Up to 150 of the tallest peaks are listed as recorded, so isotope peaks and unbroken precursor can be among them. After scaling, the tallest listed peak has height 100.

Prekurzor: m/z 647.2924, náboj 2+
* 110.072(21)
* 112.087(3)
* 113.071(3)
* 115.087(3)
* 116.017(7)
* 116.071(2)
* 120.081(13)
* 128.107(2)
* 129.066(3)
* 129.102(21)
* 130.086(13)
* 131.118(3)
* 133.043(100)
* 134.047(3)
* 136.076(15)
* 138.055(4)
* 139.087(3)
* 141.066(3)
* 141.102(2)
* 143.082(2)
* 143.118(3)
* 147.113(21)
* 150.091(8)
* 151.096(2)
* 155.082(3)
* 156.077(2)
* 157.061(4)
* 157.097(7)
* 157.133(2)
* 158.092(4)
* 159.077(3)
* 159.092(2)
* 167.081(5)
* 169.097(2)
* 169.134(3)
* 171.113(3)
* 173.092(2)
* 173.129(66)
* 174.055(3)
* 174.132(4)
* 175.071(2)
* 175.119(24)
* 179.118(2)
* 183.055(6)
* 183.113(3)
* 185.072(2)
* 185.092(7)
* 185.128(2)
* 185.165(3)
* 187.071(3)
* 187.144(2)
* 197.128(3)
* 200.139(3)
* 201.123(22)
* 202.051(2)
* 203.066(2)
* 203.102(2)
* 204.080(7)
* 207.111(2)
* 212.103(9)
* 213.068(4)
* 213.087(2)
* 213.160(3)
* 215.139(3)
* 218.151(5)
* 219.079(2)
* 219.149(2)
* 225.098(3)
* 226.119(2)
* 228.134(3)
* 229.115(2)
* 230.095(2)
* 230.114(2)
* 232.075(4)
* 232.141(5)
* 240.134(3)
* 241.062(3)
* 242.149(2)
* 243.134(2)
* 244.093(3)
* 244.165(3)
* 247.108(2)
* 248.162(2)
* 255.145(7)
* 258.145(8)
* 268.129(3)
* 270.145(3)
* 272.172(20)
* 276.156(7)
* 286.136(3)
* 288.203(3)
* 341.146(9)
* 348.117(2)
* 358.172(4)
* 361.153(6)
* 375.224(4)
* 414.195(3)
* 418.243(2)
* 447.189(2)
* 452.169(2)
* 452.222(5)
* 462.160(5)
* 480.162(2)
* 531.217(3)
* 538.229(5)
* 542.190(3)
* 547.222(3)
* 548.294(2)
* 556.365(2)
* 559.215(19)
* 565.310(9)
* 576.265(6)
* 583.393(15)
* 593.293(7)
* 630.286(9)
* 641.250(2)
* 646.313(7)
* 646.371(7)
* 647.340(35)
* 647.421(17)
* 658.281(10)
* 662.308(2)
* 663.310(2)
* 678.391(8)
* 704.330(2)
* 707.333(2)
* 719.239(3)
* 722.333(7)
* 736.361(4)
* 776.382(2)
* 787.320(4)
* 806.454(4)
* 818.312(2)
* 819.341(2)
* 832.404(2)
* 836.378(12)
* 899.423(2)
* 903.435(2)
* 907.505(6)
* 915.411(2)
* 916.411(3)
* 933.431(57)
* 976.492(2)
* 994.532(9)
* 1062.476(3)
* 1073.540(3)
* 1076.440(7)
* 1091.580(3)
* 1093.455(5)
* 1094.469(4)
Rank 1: SLC(cam)PNEW(diox)VEK
How sure: 90%
Formula: C55H84N14O20S
Monoisotopic mass: 1292.5707 Da
Error: -0.4 ppm
Neutral mass: 1292.570 Da
What each peak is:
129.102 → y1-H2O
130.086 → y1-NH3
133.043 → immonium C(cam)
134.047 → immonium C(cam) isotope
147.113 → y1
159.092 → immonium W
173.129 → a2
174.132 → a2 isotope
183.113 → b2-H2O
201.123 → b2
258.145 → y2-H2O
276.156 → y2
341.146 → PNE internal
361.153 → b3
375.224 → y3
447.189 → EW(diox)V internal
462.160 → NEW(diox) internal
538.229 → y8-H2O 2+
559.215 → PNEW(diox) internal
576.265 → y4-NH3
593.293 → y4
658.281 → PNEW(diox)V internal
704.330 → y5-H2O
722.333 → y5
787.320 → PNEW(diox)VE internal
836.378 → y6
916.411 → y7-NH3
933.431 → y7
1076.440 → y8-NH3
1093.455 → y8

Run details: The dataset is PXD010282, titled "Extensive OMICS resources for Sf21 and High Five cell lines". Species in the dataset: Spodoptera frugiperda and Trichoplusia ni. Digestion enzyme: trypsin. These are deconvoluted peaks, so an ion of higher charge, the precursor included, can appear at its 1+ m/z.